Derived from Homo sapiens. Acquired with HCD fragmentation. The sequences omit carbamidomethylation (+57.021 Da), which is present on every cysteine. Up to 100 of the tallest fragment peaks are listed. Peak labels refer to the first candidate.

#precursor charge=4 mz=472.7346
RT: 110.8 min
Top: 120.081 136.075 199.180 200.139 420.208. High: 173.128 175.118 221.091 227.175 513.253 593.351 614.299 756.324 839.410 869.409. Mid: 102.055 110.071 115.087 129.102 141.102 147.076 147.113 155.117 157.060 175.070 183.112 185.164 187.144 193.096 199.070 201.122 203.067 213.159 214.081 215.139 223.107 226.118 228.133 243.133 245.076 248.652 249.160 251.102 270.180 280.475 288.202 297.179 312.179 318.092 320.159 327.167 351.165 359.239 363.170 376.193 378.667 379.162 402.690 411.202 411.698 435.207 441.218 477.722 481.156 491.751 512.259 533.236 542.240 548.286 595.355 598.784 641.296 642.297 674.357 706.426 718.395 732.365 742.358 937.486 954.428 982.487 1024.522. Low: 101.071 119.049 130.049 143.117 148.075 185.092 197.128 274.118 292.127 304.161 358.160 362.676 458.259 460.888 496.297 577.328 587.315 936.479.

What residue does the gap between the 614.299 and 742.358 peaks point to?
The gap amounts to 128.059; the matching residue is glutamine (Q) at residue mass 128.059.

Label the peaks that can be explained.
y1 (175.118), y3 (376.193), y4 (513.253), y5 (614.299), y6 (742.358), y7 (839.410), y7^2+ (420.208), y7^3+ (280.475), y8 (954.428), y8^2+ (477.722), y9^2+ (542.240), y10^2+ (598.784), y11^2+ (642.297), b2 (227.175), b5 (458.259), y6-18^2+ (362.676), y6-17^2+ (363.170), y7-18^2+ (411.202), y7-17^2+ (411.698), y9-18^2+ (533.236), b6-18 (587.315), a2 (199.180), int. SGF-18 (274.118), int. SGF (292.127), int. PQT (327.167), int. LED (358.160), int. SSGF (379.162), immonium Q (101.071), immonium E (102.055), immonium H (110.071), immonium F (120.081)

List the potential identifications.
LLSSGFSLEDPQTHSNR [0.99]

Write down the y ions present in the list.
y1, y3, y4, y5, y6, y7, y8, y9, y10 and y11.

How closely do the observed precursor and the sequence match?
m/z (calc) = 472.7353; error = -1.6 ppm.

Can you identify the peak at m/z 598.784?
The peak at m/z 598.784 is assigned to y10^2+, which represents the last 10 residues (LEDPQTHSNR), charge 2+.

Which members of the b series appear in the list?
b2 and b5.